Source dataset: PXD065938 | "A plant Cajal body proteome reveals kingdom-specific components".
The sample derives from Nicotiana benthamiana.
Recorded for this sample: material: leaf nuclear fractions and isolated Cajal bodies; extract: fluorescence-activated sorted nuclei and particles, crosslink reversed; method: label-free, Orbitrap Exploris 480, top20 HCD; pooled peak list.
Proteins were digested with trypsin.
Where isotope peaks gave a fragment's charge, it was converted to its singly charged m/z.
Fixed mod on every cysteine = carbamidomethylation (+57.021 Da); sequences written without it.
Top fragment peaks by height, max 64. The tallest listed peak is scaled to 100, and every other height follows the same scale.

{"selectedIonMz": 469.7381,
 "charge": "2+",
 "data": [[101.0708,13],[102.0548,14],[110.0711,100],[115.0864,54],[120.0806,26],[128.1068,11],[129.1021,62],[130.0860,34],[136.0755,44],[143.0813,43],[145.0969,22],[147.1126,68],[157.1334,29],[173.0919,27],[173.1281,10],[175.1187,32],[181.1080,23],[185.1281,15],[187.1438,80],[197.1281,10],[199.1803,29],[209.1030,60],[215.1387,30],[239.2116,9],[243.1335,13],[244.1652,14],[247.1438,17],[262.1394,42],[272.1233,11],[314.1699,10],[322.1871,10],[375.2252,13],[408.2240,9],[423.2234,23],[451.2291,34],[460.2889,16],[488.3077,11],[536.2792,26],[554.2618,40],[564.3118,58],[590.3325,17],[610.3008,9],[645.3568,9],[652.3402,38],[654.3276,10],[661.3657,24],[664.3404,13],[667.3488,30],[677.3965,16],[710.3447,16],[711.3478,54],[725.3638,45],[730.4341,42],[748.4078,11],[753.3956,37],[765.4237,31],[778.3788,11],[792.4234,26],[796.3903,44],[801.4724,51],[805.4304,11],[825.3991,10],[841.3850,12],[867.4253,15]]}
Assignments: y1 +K 147.1126 | y3 +FE 423.2234 | y4 +M 554.2618 | y5 +I 667.3488 | y6 +E 796.3903 | y7 +A 867.4253 | b2 +AA 143.0813 | b3 +E 272.1233 | y1-18 129.1021 | y1-17 130.0860 | y6-18 778.3788 | a2 115.0864 | int. AEI 314.1699 | immonium E 102.0548 | immonium F 120.0806
Ranking:
1) AAEIMFEK: 99%
Formula: C42H67N9O13S
Monoisotopic mass: 937.4579 Da
Precursor mass error: +4.0 ppm
Share of listed intensity explained: 27%
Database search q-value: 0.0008
Observed mass: 937.462 Da